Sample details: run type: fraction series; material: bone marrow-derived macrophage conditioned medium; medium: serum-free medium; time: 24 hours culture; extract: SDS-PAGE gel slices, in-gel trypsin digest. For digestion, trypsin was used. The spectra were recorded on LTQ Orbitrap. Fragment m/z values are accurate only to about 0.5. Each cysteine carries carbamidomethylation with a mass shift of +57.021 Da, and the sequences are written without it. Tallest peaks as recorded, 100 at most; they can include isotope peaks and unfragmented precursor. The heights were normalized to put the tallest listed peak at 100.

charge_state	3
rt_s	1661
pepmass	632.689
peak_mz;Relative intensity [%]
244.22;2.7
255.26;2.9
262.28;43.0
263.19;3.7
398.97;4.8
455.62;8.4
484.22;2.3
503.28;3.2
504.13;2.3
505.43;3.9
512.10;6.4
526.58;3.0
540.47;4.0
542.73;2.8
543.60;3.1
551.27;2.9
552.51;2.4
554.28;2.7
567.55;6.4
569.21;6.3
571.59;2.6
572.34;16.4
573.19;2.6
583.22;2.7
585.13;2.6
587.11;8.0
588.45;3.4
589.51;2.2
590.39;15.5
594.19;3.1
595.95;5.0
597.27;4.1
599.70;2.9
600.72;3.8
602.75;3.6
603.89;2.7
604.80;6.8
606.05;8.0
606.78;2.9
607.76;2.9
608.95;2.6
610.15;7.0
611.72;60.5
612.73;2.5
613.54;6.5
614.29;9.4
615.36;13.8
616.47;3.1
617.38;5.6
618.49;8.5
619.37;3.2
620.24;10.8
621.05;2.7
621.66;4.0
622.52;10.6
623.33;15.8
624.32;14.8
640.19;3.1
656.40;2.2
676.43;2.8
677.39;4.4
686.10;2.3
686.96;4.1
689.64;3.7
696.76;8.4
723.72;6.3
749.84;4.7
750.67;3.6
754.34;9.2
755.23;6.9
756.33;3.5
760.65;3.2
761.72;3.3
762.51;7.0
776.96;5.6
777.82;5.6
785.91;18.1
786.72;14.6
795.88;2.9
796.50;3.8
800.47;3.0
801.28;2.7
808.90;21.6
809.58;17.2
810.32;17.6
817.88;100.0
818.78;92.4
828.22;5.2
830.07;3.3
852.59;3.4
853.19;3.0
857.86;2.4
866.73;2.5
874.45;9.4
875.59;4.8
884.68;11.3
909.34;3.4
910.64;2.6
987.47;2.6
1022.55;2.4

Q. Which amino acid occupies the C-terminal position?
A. R = arginine.

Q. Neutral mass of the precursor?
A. By the relation M = (m/z − 1.00728) × 3, M is 1895.045 Da.

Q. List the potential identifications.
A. KLM(+15.99)HQAALLGQALKDSR [99%]

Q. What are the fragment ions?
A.
mz,ion
262.28,y2
455.62,b8++
505.43,y4
590.39,y16+++
618.49,y5
619.37,y5 M+1
689.64,y6
696.76,b13++
754.34,y14++
796.50,b7
817.88,b15++ or y7
874.45,y8
875.59,y8 M+1
884.68,y16++

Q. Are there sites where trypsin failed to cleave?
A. Yes, 2; the enzyme did not cut after K1 and K14.

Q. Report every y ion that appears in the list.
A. y2, y4, y5, y6, y8, y14 and y16.